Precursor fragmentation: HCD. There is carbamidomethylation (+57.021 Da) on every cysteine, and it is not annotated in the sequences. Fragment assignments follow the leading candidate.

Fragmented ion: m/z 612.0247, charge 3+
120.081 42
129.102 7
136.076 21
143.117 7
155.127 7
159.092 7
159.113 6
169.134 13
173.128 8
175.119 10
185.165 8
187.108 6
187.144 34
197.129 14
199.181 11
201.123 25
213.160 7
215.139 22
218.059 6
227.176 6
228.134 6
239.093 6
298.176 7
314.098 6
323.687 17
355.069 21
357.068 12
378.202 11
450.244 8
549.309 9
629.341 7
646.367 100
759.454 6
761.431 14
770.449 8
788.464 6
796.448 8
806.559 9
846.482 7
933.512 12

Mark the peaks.
175.119: y1 +R; 450.244: y3 +FQ; 549.309: y4 +V; 646.367: y5 +P; 323.687: y5 2+; 759.454: y6 +I; 846.482: y7 +S; 933.512: y8 +S; 215.139: b2 +TL; 378.202: b3 +Y; 788.464: b7; 629.341: y5-NH3; 197.129: b2-H2O; 770.449: b7-H2O; 187.144: a2; 173.128: internal VT-CO; 201.123: internal VT; 298.176: internal PVT; 120.081: imm F; 136.076: imm Y

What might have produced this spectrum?
TLYLPVTLSSIPVFQR
Confidence: 99%

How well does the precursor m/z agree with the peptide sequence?
Referenced to the computed m/z of 612.0206, the error is +6.7 ppm.

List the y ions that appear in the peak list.
y1, y3, y4, y5, y6, y7 and y8.